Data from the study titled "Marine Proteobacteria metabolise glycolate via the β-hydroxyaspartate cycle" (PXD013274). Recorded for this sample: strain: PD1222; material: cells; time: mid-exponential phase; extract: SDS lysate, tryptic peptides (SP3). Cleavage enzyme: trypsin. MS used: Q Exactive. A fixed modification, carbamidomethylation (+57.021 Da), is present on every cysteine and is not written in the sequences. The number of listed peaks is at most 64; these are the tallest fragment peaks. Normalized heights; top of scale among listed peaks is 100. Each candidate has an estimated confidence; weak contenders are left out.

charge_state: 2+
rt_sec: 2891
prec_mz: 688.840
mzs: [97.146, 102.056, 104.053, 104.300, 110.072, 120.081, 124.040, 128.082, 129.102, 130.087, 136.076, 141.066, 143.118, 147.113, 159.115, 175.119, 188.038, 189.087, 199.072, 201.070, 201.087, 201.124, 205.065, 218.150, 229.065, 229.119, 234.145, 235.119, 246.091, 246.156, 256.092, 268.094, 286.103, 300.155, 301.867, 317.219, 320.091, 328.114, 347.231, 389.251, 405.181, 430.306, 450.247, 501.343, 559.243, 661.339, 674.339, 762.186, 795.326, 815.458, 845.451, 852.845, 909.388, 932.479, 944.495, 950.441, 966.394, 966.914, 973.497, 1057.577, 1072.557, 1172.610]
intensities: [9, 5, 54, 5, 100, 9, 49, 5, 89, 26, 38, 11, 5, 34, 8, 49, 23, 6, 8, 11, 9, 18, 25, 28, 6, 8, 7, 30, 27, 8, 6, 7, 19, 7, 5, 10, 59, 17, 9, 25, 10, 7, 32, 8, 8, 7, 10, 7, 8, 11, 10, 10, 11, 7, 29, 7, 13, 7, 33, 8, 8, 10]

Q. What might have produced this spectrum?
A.
* GM(+15.99)DLEQADALVAK - firm, 99%

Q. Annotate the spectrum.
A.
mz,ion
102.06,imm E
104.05,imm M
129.10,y1-H2O
130.09,y1-NH3
141.07,b2-CH4SO
147.11,y1
201.12,y2-NH3
205.07,b2
218.15,y2
256.09,b3-CH4SO
300.16,int(DAL)
317.22,y3
320.09,b3
430.31,y4
501.34,y5
815.46,y8
944.50,y9
1057.58,y10
1172.61,y11

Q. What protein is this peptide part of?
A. Leucine--tRNA ligase (leuS, A1B5Q5), residues 364 to 376.

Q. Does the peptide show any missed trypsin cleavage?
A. Count: 0.